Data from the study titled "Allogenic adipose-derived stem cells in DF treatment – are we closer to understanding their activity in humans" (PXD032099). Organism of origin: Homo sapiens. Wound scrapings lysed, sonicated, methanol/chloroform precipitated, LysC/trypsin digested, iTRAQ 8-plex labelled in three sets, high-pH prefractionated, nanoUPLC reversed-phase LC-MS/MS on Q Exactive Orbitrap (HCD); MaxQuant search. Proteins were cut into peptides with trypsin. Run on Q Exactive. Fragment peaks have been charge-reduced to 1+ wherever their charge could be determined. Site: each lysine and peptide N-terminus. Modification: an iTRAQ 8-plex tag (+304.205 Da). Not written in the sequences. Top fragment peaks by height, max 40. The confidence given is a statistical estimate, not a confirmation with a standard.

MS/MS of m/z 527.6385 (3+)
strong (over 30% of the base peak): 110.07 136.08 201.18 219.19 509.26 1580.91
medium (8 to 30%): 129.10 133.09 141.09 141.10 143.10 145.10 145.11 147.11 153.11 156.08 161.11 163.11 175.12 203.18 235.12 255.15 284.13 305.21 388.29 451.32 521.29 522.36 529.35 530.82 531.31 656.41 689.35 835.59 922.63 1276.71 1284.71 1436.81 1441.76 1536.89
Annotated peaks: y1 175.12 | y2-NH3 255.15 | whole tag 305.21 | b2 521.29 | y9 2+ 530.82 | y6 656.41 | parent 1580.91
Peptide call: TDFTRGILTPR
Confidence in the match: low
Measured neutral mass: 1579.894 Da